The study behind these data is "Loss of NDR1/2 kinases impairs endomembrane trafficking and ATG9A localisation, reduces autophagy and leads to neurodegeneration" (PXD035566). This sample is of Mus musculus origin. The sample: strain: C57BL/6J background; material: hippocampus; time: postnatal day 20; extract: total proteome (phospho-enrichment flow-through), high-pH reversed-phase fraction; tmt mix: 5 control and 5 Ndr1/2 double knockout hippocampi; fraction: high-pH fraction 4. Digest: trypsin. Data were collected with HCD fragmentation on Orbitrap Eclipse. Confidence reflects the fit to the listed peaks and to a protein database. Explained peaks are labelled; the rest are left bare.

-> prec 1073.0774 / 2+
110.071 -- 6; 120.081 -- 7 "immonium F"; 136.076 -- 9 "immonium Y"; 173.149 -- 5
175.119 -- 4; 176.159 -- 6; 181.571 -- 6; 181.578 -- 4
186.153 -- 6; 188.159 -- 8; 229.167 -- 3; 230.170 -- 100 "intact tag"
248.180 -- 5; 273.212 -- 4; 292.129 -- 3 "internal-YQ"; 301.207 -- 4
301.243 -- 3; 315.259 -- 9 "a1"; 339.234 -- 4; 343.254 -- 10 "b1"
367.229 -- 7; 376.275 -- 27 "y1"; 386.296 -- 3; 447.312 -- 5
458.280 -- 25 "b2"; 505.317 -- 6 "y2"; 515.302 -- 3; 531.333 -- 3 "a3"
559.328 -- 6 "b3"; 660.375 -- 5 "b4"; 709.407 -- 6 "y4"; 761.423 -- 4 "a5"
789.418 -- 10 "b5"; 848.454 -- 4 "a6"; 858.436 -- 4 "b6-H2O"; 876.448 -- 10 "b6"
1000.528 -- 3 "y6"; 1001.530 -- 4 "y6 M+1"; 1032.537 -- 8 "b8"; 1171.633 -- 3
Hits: {"(tmt)-LDTTESVGIYQGFEK(tmt)": "99%"}
Intensity explained: 75%
Bonds covered: 11 of 14
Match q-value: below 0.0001
Protein match: Protein kinase C delta type (Prkcd, P28867)